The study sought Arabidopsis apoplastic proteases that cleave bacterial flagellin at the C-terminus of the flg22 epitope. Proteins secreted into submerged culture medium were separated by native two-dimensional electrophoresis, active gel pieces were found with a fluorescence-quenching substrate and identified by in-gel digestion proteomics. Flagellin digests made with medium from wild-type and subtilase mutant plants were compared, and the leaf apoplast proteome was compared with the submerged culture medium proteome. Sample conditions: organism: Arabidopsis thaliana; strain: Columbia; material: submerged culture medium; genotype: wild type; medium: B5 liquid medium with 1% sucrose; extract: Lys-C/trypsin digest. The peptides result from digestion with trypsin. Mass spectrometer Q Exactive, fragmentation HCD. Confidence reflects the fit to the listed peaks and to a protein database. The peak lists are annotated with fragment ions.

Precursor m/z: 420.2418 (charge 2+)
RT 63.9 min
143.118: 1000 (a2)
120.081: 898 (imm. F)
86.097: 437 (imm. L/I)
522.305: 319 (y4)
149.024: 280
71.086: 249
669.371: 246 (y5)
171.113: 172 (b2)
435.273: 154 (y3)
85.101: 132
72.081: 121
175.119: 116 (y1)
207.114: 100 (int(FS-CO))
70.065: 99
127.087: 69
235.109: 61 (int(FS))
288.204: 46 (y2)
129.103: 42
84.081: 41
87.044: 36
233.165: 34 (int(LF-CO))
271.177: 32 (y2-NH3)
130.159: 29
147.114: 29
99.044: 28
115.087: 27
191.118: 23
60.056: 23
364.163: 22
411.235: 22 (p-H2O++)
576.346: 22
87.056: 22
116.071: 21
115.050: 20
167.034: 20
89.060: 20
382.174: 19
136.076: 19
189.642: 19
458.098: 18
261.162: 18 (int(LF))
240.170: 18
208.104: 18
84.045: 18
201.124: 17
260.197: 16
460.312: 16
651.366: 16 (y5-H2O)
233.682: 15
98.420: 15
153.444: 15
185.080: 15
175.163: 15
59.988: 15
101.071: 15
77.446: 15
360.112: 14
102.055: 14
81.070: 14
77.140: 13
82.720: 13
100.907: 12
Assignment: GLFSFLR
Confidence: 99%
Modified residues: none; Chemical formula: C41H62N10O9; Precursor mass error: -1.3 ppm; Matched intensity: 68%; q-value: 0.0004